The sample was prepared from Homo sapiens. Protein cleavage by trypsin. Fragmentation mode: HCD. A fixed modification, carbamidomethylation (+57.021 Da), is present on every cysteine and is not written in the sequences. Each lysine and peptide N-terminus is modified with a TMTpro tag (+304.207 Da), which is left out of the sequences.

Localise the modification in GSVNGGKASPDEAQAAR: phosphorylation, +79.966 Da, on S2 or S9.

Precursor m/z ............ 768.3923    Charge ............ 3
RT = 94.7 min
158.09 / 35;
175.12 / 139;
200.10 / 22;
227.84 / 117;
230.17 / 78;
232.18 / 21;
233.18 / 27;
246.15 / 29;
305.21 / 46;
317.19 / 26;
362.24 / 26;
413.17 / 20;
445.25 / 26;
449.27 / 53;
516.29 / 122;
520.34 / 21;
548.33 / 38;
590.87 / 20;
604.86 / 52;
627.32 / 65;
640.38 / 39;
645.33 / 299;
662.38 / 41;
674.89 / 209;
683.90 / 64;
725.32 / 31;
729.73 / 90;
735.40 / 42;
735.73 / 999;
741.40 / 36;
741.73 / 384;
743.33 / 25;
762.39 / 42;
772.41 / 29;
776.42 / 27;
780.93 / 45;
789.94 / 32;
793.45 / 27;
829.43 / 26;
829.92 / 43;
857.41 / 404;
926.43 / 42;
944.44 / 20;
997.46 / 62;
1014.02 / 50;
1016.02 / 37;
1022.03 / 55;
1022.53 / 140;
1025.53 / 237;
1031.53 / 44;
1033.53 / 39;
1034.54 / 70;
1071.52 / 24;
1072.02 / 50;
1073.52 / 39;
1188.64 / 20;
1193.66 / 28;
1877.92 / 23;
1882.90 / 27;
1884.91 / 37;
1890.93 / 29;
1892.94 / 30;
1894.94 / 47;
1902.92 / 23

GSVNGGKAS[Phospho]PDEAQAAR, with S9 as the site. Placement on S9 fits b2 at 449.27, b7^2 at 604.86 and b4 at 662.38; placement on S2 does not.

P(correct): 0.99
Fragment matches: 175.12 -> y1; 246.15 -> y2; 317.19 -> y3; 445.25 -> y4; 516.29 -> y5; 645.33 -> y6; 857.41 -> y8; 362.24 -> b1; 449.27 -> b2; 548.33 -> b3; 662.38 -> b4; 776.42 -> b6; 604.86 -> b7^2; 640.38 -> b8^2; 772.41 -> b10^2; 829.92 -> b11^2; 158.09 -> y1-NH3; 627.32 -> y6-H2O; 743.33 -> y7-NH3; 926.43 -> y9-H3PO4; 997.46 -> y10-H3PO4; 829.43 -> y14-H3PO4^2; 674.89 -> b9-H3PO4^2; 780.93 -> b11-H3PO4^2; 520.34 -> a3; 735.73 -> parent-H3PO4^3; 762.39 -> parent-H2O^3; 200.10 -> internal-AQ; 413.17 -> internal-PDEA; 305.21 -> intact tag